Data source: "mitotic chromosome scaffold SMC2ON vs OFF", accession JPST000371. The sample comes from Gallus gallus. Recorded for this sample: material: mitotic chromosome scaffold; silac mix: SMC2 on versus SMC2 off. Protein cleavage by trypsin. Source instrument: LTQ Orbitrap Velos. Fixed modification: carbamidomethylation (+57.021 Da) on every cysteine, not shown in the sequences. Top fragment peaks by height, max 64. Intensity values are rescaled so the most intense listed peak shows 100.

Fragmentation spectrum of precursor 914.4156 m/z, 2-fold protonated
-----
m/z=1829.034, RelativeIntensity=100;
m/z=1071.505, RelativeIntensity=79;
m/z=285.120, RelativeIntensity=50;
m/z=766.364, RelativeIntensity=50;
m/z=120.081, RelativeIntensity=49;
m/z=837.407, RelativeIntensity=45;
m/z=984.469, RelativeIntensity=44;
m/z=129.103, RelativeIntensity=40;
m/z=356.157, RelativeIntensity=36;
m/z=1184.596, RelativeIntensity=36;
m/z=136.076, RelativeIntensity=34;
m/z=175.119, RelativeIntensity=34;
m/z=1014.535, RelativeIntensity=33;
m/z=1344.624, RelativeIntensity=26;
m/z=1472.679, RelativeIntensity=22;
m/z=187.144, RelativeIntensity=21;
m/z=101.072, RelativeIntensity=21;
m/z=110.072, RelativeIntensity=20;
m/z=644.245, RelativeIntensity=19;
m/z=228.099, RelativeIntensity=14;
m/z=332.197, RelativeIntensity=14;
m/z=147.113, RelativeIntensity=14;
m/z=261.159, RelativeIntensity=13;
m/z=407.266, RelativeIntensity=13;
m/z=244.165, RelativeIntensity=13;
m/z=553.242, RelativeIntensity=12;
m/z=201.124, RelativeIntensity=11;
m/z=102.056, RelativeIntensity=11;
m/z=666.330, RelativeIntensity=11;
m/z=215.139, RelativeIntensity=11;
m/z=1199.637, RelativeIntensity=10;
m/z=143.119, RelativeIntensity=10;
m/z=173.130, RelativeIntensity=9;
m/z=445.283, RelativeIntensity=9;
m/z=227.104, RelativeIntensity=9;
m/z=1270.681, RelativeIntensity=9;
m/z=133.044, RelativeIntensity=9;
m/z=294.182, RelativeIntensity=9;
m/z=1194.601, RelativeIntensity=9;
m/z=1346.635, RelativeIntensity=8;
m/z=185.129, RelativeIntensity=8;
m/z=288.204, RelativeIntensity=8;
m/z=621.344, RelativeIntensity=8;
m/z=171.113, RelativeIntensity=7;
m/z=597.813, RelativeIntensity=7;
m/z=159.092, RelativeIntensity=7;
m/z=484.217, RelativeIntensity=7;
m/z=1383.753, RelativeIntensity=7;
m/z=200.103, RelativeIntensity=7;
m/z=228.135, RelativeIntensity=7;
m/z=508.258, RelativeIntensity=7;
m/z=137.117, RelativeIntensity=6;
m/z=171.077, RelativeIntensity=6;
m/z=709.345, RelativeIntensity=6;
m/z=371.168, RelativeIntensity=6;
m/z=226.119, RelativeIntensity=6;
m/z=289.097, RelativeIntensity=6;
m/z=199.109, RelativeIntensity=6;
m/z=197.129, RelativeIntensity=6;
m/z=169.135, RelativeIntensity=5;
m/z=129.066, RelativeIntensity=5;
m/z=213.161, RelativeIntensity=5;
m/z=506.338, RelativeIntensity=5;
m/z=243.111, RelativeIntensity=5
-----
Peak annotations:
175.119 → y1
288.204 → y2
709.345 → y5
766.364 → y6
837.407 → y7
984.469 → y8
1071.505 → y9
1184.596 → y10
1344.624 → y11
1472.679 → y12
171.077 → b2
228.099 → b3
285.120 → b4
356.157 → b5
484.217 → b6
644.245 → b7
200.103 → a3
129.066 → internal GA
173.130 → internal LS-CO
201.124 → internal LS
243.111 → internal GGGA
261.159 → internal FL
289.097 → internal QC
101.072 → Imm-Q
120.081 → Imm-F
133.044 → Imm-C(cam)
Match: [Acetyl]-AGGGAQCLSFAGCNFLR (prob. 99%)
Modifications: acetylation on the N-terminus
Elemental formula: C77H118N24O24S2
Share of listed intensity explained: 54%
Backbone bonds with an ion: 13 of 16
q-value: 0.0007
From protein: RNA 3'-terminal phosphate cyclase-like protein (RCL1, A0A8V0YA32)
Residues: 2-18
Taxon: Gallus gallus
Order not fixed by the main ion series: A1-G2, C13-F15